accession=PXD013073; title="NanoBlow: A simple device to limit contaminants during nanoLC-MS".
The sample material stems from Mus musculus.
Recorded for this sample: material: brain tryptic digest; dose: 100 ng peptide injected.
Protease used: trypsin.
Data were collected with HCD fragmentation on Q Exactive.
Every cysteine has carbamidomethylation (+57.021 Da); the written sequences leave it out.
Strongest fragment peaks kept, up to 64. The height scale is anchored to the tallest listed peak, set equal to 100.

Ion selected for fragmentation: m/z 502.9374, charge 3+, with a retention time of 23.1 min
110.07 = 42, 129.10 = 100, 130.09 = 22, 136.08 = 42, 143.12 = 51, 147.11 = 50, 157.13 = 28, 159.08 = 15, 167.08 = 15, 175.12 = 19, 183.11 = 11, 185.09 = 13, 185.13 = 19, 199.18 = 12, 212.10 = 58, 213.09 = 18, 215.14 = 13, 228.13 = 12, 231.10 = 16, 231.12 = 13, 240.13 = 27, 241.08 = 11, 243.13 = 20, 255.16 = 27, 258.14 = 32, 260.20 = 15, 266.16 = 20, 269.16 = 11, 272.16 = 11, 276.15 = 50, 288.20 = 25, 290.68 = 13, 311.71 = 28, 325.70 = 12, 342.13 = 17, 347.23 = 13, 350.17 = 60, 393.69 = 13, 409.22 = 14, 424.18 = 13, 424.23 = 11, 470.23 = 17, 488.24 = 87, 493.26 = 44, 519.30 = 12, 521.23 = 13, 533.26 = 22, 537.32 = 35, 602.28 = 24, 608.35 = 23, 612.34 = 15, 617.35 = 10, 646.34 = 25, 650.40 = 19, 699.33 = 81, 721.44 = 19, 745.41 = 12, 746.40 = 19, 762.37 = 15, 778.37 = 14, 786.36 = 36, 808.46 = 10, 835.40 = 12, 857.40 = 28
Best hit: KHSAILASPNPDEK, probability 0.99
PTMs: none
Chemical formula: C65H107N19O22
Calculated mass: 1505.7838 Da
Precursor mass error: +4.4 ppm
Bond coverage: 10 of 13
Source protein: Syntaxin-1A (Stx1a, O35526)
Protein positions: 57-70
Neutral mass: 1505.790 Da
Order taken from the database: K1-H2, S3-A4, P11-D12
Annotation:
mz,ion
110.07,imm H
129.10,y1-18
130.09,y1-17
147.11,y1
157.13,int AI-28
159.08,int SA
167.08,int SP-18
185.09,int SP
185.13,int AI
212.10,int PN
213.09,int PD
258.14,y2-18
266.16,b2
269.16,b5(2+)
272.16,int SAI
276.15,y2
325.70,b6(2+)
342.13,int PDE
350.17,y6(2+)
393.69,y7(2+)
409.22,int HSAI
424.18,int PNPD
424.23,b4
470.23,y4-18
488.24,y4
519.30,b5-18
537.32,b5
602.28,y5
650.40,b6
699.33,y6
721.44,b7
786.36,y7
808.46,b8
857.40,y8